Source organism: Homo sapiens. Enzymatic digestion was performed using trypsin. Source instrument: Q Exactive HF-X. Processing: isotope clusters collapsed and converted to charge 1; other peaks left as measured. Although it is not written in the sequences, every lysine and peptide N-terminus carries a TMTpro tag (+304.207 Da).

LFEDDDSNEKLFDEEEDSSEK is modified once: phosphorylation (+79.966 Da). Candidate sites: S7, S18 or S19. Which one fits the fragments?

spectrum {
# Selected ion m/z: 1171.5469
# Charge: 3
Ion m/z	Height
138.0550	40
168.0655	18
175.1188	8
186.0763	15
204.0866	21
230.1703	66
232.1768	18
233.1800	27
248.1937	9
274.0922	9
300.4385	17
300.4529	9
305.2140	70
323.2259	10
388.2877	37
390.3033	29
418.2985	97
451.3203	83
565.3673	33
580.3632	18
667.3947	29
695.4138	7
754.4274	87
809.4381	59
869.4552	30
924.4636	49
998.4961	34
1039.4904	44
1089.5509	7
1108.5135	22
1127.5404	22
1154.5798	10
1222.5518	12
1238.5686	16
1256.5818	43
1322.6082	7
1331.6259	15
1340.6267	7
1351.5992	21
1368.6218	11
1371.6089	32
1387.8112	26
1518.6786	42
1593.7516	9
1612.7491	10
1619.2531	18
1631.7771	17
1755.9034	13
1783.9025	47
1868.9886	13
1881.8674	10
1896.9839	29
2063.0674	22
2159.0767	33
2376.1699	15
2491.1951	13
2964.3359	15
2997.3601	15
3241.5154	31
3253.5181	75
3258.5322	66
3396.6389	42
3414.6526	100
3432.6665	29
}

The modification is on S7: LFEDDDS(+79.97)NEKLFDEEEDSSEK. S7 accounts for y4+ at 754.4274, y8+ at 1256.5818 and y10+ at 1518.6786, which S18 cannot do. S7, not S19, is consistent with y4+ at 754.4274, y8+ at 1256.5818 and y10+ at 1518.6786.

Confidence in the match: very strong
Peaks accounted for: 451.32 y1+; 580.36 y2+; 667.39 y3+; 754.43 y4+; 869.46 y5+; 998.50 y6+; 1127.54 y7+; 1256.58 y8+; 1371.61 y9+; 1518.68 y10+; 418.30 b1+; 565.37 b2+; 809.44 b4+; 924.46 b5+; 1039.49 b6+; 1881.87 b10+; 1322.61 b16++; 1238.57 y8-H2O+; 2376.17 y15-H3PO4+; 2491.20 y16-H3PO4+; 2997.36 y20-H3PO4+; 1108.51 b7-H3PO4+; 1222.55 b8-H3PO4+; 1351.60 b9-H3PO4+; 1783.90 b10-H3PO4+; 1896.98 b11-H3PO4+; 2159.08 b13-H3PO4+; 2964.34 b20-H3PO4+; 390.30 a1+; 305.21 cleaved tag